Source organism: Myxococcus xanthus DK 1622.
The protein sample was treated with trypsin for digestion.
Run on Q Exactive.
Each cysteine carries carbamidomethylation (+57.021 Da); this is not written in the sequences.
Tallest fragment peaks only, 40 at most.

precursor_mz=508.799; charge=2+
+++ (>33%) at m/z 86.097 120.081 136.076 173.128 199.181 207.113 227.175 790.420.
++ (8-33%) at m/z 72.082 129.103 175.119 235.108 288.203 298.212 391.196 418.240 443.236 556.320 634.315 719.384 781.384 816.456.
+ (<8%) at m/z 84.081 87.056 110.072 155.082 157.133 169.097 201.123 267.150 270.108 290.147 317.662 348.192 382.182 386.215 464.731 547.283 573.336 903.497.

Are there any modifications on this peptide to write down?
No, there is none to report.

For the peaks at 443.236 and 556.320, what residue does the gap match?
The difference is 113.084, which corresponds to leucine or isoleucine (L/I), residue mass 113.084.

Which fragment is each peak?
{"175.119": "y1", "386.215": "y4", "443.236": "y5", "556.320": "y6", "719.384": "y7", "790.420": "y8", "903.497": "y9", "227.175": "b2", "298.212": "b3", "199.181": "a2", "155.082": "int. GP", "207.113": "int. AY-CO", "235.108": "int. AY", "348.192": "int. LAY", "86.097": "imm L/I", "136.076": "imm Y"}

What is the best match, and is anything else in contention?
{"ILAYLGPGGR": 0.99}

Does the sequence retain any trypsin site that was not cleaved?
Zero missed sites.

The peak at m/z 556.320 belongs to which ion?
That's y6 at m/z 556.320, in other words the last 6 residues (LGPGGR), charge 1+.

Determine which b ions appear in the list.
b2 and b3.